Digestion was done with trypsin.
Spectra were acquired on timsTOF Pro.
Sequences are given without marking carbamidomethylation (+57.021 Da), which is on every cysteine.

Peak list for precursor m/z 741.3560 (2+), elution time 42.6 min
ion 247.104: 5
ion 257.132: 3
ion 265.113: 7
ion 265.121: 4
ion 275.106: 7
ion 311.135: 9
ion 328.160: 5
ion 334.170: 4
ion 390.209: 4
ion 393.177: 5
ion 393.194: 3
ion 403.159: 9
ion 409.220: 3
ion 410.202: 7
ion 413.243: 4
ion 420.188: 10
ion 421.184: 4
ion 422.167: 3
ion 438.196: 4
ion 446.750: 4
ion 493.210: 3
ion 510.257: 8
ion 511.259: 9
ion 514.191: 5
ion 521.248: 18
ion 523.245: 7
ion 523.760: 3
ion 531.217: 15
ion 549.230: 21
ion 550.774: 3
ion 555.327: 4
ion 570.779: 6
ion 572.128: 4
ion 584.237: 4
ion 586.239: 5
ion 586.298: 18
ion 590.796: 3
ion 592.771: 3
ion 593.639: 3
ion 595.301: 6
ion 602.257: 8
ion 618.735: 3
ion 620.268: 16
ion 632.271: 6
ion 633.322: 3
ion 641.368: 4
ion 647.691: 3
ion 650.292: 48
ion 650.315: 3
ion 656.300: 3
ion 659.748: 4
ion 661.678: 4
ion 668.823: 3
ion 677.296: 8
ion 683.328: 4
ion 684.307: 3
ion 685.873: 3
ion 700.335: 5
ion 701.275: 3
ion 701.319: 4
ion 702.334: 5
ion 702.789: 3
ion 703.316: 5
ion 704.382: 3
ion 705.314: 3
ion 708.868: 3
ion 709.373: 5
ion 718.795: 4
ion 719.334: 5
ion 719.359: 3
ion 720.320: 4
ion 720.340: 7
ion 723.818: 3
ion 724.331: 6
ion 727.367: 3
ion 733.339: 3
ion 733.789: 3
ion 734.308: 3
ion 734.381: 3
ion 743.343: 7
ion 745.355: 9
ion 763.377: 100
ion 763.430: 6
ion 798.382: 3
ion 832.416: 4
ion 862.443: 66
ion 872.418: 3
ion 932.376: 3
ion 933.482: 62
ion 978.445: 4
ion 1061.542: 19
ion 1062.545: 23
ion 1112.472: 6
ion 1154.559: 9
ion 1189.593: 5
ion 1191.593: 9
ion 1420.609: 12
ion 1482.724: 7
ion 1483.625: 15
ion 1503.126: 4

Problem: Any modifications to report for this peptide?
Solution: No, there is none to report.

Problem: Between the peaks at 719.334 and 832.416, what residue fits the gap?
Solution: Spacing 113.082 -> leucine or isoleucine (L/I), residue mass 113.084.

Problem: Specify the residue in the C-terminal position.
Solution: Residue: arginine (R).

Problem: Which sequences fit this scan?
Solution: EYQQAVLEMSQR [0.99]

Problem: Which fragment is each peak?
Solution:
m/z 390.209: y3
m/z 521.248: y4
m/z 650.292: y5
m/z 763.377: y6
m/z 862.443: y7
m/z 933.482: y8
m/z 1061.542: y9
m/z 1189.593: y10
m/z 595.301: y10^2
m/z 549.230: b4
m/z 620.268: b5
m/z 719.334: b6
m/z 832.416: b7
m/z 745.355: y6-H2O
m/z 586.298: y10-H2O^2
m/z 275.106: b2-H2O
m/z 403.159: b3-H2O
m/z 531.217: b4-H2O
m/z 602.257: b5-H2O
m/z 701.319: b6-H2O
m/z 265.121: a2
m/z 393.177: a3
m/z 328.160: int. QQA
m/z 420.188: int. YQQ
m/z 1062.545: y9 iso1

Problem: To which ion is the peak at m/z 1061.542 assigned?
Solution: The peak at m/z 1061.542 is assigned to y9, which represents the last 9 residues (QAVLEMSQR), charge 1+.

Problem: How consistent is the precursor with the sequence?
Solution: Compared with the calculated m/z (741.3563), the error amounts to -0.4 ppm.

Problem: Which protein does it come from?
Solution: Nucleobindin-1 (A0A8K9X8Y1, Oncorhynchus mykiss), residues 414 to 425; the same sequence is also encoded elsewhere (other genes: 18).